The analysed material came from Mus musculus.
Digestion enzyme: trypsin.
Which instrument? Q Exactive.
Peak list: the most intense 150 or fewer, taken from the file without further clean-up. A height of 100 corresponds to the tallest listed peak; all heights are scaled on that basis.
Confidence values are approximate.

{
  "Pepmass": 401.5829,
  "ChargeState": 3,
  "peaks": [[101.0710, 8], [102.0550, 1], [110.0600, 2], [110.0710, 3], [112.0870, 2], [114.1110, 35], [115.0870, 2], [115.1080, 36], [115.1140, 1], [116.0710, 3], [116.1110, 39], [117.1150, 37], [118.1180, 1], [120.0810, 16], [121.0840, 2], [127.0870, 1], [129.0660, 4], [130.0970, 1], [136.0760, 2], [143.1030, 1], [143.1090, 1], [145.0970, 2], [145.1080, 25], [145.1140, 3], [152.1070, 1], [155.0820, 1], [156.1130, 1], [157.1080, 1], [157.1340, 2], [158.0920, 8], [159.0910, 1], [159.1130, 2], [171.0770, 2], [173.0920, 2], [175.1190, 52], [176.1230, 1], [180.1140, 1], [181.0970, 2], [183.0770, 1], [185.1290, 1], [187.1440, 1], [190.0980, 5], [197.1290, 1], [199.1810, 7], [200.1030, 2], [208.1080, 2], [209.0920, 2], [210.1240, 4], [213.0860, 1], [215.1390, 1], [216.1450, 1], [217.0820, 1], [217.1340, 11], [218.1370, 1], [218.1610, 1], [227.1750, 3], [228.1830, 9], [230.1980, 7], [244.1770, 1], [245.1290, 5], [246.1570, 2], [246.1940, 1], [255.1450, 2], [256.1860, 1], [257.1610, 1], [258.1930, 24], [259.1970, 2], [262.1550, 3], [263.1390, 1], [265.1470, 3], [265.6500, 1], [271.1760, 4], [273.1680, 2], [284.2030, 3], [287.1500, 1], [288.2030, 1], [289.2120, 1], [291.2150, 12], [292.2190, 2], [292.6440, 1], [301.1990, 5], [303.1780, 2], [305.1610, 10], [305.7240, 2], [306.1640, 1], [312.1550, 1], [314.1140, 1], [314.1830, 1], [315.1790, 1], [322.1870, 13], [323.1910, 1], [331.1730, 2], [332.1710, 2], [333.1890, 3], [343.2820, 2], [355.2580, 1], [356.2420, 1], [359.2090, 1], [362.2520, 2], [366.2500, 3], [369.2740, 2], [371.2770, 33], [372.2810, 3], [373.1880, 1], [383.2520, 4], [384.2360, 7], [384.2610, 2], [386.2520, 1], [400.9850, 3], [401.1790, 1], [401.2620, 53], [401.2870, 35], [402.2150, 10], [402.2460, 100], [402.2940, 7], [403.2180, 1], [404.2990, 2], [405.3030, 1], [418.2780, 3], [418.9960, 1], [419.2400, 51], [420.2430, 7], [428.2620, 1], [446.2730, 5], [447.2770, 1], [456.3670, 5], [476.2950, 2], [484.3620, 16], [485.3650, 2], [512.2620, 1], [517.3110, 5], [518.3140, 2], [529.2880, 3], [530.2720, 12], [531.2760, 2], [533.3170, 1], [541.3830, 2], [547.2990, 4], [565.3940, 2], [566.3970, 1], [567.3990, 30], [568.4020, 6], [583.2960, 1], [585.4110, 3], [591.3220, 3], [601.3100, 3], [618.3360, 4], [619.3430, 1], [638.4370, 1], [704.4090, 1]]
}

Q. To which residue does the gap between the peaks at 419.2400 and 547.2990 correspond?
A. The residue matching the gap of 128.0590 is glutamine (Q), residue mass 128.0586.

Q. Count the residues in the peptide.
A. The peptide has 9 residues.

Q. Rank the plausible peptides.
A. (+144.10)-IILTAQPFR, probability 99%

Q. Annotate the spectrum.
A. 175.1190 y1 | 419.2400 y3 | 116.1110 tag reporter | 117.1150 tag reporter | 115.1080 tag reporter | 114.1110 tag reporter | 371.2770 b2 | 567.3990 b4-18 | 145.1080 whole tag | 258.1930 b1 | 120.0810 imm. F | 484.3620 b3 | 322.1870 y2 | 530.2720 y4-17 | 217.1340 internal-PF-28 | 305.1610 y2-17 | 158.0920 y1-17 | 101.0710 imm. Q | 199.1810 internal-IL-28 | 420.2430 y3 iso1 | 230.1980 a1 | 568.4020 b4-18 iso1 | 245.1290 internal-PF | 456.3670 a3 | 210.1240 y3^2 | 618.3360 y5 | 547.2990 y4 | 372.2810 b2 iso1 | 227.1750 internal-IL | 585.4110 b4 | 529.2880 y4-18 | 601.3100 y5-17 | 531.2760 y4-17 iso1 | 485.3650 b3 iso1 | 343.2820 a2 | 145.0970 internal-TA-28 | 200.1030 internal-AQ | 121.0840 imm. F iso1 | 259.1970 b1 iso1 | 112.0870 imm. R-17 | 173.0920 internal-TA | 176.1230 y1 iso1 | 323.1910 y2 iso1 | 638.4370 b5-18 | 115.1140 tag reporter | 157.1080 y1-18 | 197.1290 internal-LT-18 | 155.0820 internal-TA-18 | 373.1880 internal-QPF | 215.1390 internal-LT | 218.1370 internal-PF-28 iso1 | 619.3430 y5 iso1 | 306.1640 y2-17 iso1 | 187.1440 internal-LT-28 | 118.1180 tag reporter iso1

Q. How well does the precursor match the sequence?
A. Using the theoretical m/z of 401.5841, one obtains an error of -3.0 ppm.

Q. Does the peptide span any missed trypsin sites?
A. No missed cleavages.

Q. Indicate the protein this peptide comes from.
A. Neutral alpha-glucosidase AB (Ganab, Q8BHN3), residues 149 to 157.

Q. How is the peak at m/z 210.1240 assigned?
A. At m/z 210.1240: y3^2, corresponding to the last 3 residues (PFR), charge 2+.